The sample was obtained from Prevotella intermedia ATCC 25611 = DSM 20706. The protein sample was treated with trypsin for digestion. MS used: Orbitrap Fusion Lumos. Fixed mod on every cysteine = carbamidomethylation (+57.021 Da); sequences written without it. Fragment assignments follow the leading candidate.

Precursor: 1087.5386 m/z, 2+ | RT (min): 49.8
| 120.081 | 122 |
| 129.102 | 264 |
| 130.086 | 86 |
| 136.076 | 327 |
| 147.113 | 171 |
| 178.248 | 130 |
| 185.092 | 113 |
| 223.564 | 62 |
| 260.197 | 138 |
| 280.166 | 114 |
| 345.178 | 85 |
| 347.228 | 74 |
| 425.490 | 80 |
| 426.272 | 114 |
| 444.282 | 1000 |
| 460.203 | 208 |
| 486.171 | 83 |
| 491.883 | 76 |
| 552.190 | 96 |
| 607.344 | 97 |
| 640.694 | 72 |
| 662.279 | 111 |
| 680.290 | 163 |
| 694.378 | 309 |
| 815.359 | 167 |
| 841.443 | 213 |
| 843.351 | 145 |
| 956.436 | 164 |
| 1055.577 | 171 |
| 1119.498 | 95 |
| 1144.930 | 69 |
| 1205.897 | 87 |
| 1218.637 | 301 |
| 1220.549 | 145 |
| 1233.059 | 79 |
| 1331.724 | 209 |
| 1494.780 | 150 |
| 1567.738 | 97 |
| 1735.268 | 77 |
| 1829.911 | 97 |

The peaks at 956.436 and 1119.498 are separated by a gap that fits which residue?
The gap comes to 163.062. The residue that fits is tyrosine (Y), residue mass 163.063.

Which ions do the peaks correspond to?
120.081 -> imm F, 129.102 -> y1-H2O, 130.086 -> y1-NH3, 136.076 -> imm Y, 147.113 -> y1, 185.092 -> internal PS, 260.197 -> y2, 345.178 -> b3, 347.228 -> y3, 426.272 -> y4-H2O, 444.282 -> y4, 460.203 -> b4, 607.344 -> y5, 662.279 -> b6-H2O, 680.290 -> b6, 694.378 -> y6, 815.359 -> a7, 841.443 -> y7, 843.351 -> b7, 956.436 -> b8, 1055.577 -> y9, 1119.498 -> b9, 1218.637 -> y10, 1220.549 -> b10, 1331.724 -> y11, 1494.780 -> y12, 1567.738 -> b13, 1829.911 -> y15

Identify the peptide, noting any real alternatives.
1. KTDDGYYIYTLFSYPSIK [99%]

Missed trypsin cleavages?
Uncut after K1; total 1.

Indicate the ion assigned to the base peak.
At m/z 444.282: y4, corresponding to the last 4 residues (PSIK), charge 1+.